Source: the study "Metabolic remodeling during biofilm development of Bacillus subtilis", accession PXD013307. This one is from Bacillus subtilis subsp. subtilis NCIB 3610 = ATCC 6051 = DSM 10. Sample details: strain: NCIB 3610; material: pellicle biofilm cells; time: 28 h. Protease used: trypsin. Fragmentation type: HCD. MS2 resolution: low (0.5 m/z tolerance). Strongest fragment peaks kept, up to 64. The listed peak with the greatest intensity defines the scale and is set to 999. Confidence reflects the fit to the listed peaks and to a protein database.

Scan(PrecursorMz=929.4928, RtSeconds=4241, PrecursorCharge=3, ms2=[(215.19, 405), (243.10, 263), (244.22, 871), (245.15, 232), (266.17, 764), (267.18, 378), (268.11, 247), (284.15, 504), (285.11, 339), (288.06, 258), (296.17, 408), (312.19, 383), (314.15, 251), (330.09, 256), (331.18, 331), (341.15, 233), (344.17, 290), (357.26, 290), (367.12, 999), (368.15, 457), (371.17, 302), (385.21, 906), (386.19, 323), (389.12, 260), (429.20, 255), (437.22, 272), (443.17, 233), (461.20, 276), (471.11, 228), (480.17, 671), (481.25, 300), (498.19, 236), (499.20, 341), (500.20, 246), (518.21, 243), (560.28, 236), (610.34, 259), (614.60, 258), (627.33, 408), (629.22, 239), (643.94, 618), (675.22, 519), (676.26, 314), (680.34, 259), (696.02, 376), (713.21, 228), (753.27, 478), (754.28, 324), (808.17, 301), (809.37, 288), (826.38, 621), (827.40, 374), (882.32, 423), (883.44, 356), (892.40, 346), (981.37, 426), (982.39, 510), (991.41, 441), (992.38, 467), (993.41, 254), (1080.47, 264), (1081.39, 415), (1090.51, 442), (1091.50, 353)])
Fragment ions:
  331.18 y(3)
  389.12 y(7)^2+
  892.40 y(8)
  991.41 y(9)
  1090.51 y(10)
  981.37 y(18)^2+
  243.10 b(2)
  314.15 b(3)
  429.20 b(4)
  713.21 b(7)
  357.26 b(7)^2+
  826.38 b(8)
  215.19 a(2) or b(4)^2+
  827.40 b(8) M+1
  1091.50 y(10) M+1
Best hit: EIADGLNIPSYIVDPVVVDEMSVLAK
Certainty: very likely, 90%
Not ruled out: n/a
Formula: C125H204N28O41S; Calculated monoisotopic mass: 2785.4459 Da; Matched intensity: 22%; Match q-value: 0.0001; Source protein: Probable butyrate kinase (buk, P54532); Location: 121-146; Taxon: Bacillus subtilis; Precursor neutral mass: 2785.457 Da